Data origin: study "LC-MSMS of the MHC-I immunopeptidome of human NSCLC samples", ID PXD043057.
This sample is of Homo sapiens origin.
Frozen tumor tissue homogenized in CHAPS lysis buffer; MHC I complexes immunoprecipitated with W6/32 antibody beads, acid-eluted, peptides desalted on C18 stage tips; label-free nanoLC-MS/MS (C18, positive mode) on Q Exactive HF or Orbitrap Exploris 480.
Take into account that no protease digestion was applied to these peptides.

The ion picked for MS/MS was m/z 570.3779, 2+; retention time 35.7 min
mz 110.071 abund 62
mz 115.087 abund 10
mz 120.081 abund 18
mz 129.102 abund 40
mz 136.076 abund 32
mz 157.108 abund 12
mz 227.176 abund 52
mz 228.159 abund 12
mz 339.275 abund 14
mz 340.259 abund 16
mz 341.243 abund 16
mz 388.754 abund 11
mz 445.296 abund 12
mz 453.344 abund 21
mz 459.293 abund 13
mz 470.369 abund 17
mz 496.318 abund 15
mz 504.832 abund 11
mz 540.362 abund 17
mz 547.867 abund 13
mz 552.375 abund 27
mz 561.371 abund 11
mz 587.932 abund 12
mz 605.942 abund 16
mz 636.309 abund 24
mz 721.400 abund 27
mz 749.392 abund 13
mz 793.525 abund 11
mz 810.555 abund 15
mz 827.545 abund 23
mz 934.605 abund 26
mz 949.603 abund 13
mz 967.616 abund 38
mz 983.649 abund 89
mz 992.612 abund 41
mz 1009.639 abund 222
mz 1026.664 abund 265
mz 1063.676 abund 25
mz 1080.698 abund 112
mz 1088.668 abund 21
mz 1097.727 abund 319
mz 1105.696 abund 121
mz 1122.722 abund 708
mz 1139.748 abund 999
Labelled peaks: [(1139.748, "precursor"), (983.649, "y8"), (934.605, "b7-NH3"), (827.545, "y7"), (496.318, "b8-NH3 2+"), (504.832, "b8 2+"), (561.371, "precursor-H2O 2+")]
Ranked matches:
1. RRQRKLLGL (prob. 0.90)
Formula: C49H94N20O11; Precursor error: +0.1 ppm; Cleavages seen: 3 of 8; Protein: DNA topoisomerase 2-alpha (TOP2A, P11388); Observed mass: 1138.741 Da